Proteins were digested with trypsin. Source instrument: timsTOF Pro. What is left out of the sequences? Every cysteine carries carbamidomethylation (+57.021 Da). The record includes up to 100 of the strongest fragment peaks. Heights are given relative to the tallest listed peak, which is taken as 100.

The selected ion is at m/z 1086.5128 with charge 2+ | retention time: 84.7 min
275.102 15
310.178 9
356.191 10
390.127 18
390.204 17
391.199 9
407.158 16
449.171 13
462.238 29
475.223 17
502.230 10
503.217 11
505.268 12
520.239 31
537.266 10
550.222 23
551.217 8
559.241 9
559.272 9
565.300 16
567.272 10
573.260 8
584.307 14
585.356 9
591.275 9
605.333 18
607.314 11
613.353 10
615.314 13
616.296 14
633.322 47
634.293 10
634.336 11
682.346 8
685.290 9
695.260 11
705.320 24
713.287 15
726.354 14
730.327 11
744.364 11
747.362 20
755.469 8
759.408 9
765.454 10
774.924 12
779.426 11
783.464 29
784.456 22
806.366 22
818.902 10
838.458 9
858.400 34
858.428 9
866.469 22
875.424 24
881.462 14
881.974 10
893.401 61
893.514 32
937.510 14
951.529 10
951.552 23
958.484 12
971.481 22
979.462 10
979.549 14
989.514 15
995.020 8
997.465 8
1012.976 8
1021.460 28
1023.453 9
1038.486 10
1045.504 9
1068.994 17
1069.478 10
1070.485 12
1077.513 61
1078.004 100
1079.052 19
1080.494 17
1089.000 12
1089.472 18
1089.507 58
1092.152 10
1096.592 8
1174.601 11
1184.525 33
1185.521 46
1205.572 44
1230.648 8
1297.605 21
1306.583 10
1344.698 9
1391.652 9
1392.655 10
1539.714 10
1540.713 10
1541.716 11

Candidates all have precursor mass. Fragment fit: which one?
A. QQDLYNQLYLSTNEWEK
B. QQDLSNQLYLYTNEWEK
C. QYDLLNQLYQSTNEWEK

QYDLLNQLYQSTNEWEK, listed as C. Counting the matched b and y ions gives 5 for A, 4 for B and 14 for C.

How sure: secure, 99%
Identified fragments: {"1078.004": "prec-NH3++", "1077.513": "prec-H2O++", "893.401": "y(7)", "633.322": "b(5)", "1185.521": "y(9) 13C", "858.400": "b(7)-NH3", "1184.525": "y(9)", "520.239": "b(4)", "462.238": "y(3)", "1021.460": "y(8)", "705.320": "y(5)", "875.424": "b(7)", "806.366": "y(6)", "971.481": "b(8)-NH3", "1297.605": "y(10)", "747.362": "b(6)", "605.333": "a(5)", "390.127": "b(3)-NH3", "407.158": "b(3)", "275.102": "b(2)-NH3", "616.296": "b(5)-NH3", "615.314": "b(5)-H2O", "505.268": "internal-YDLL", "503.217": "b(4)-NH3", "1541.716": "y(12) 13C2", "502.230": "b(4)-H2O", "356.191": "internal-LNQ", "1540.713": "y(12) 13C", "1539.714": "y(12)", "591.275": "y(4)", "573.260": "y(4)-H2O"}